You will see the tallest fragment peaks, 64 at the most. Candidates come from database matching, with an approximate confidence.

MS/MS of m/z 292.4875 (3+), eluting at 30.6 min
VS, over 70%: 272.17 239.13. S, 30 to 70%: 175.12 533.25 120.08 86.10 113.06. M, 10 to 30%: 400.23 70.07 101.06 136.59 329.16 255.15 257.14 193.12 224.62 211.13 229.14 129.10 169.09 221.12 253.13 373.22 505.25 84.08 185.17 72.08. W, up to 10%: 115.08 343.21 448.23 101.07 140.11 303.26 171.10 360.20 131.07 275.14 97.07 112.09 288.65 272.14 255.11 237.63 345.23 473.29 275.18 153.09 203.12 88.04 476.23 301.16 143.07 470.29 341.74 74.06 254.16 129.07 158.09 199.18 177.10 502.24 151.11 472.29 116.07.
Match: DRGFGAPR
How sure: very high
Other possibilities: -
Monoisotopic mass: 874.4409 Da
Mass error: -0.3 ppm
Bond coverage: 6 of 7
Protein match: Probable ATP-dependent RNA helicase DDX5 (DDX5, P17844)
Protein positions: 13-20
Residues whose order the peaks leave open: D1-R2
Peak assignments: 272.17 is y2; 175.12 is y1; 533.25 is b5; 120.08 is imm(F); 400.23 is y4; 70.07 is imm(P); 136.59 is y2^2; 329.16 is b3; 255.15 is y2-17; 505.25 is a5; 343.21 is y3; 448.23 is a4; 101.07 is int. GA-28; 112.09 is imm(R-17); 272.14 is b2; 255.11 is b2-17; 88.04 is a1; 476.23 is b4; 301.16 is a3; 254.16 is y2-18; 129.07 is int. GA; 158.09 is y1-17

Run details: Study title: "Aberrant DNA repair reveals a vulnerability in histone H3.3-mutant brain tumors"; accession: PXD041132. The sample analysed here came from Homo sapiens. The peptides result from digestion with trypsin. The peptide ions were fragmented by HCD; the mass spectrometer was Q Exactive HF.